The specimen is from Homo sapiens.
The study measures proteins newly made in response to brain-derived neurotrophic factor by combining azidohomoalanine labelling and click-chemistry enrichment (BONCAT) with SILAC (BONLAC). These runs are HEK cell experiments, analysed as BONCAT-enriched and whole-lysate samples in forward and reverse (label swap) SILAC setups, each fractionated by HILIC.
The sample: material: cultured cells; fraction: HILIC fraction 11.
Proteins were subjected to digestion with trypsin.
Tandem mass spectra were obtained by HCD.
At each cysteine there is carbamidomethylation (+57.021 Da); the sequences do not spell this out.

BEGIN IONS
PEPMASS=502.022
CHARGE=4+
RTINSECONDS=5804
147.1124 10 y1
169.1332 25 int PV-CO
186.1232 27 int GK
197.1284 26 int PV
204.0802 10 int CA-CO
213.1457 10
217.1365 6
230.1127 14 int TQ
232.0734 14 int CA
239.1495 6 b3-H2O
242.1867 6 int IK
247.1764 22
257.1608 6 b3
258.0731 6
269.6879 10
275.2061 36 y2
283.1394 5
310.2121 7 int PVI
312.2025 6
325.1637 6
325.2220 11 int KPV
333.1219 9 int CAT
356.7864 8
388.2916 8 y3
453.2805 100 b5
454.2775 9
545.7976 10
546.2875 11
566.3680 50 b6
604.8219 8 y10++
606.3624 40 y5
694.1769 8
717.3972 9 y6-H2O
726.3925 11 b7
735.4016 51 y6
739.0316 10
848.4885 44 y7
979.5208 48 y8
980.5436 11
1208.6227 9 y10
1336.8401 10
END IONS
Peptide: AGKPVICATQMLESMIKK - firm
PTMs: only the fixed ones
Chemical formula: C86H153N23O25S3
Calculated monoisotopic mass: 2004.0570 Da
Matched intensity: 80%
Bonds covered: 12 of 17
Precursor neutral mass: 2004.059 Da
Residues whose order the peaks leave open: A1-K3, P4-V5, T9-Q10, S14-M15